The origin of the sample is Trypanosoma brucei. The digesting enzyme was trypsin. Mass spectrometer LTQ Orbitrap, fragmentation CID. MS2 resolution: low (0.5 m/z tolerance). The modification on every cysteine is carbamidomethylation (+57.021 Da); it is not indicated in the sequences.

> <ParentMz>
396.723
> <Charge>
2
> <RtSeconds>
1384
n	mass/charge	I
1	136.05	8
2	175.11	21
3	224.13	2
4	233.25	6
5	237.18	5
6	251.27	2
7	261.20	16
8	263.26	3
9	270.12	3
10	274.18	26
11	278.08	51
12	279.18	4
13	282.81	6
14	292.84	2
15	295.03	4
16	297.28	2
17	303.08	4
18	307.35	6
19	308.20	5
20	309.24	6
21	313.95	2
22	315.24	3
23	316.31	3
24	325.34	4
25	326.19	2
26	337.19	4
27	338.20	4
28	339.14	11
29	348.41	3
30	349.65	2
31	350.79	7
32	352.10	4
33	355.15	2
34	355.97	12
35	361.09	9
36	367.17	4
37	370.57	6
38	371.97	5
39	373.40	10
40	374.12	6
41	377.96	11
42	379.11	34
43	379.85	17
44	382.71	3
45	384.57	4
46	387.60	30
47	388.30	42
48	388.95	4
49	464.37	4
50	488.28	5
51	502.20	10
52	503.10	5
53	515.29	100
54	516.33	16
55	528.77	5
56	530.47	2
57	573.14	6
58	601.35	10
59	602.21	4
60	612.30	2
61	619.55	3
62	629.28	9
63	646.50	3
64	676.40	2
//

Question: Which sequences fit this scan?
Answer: YNGALVR
Probability: 95%

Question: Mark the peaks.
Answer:
175.11,y1
274.18,y2
515.29,y5
629.28,y6
278.08,b2
612.30,y6-NH3
261.20,b2-NH3
502.20,b5-NH3
601.35,b6-NH3
387.60,precursor-H2O^2
516.33,y5+i
602.21,b6-NH3+i

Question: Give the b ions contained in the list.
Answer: b2.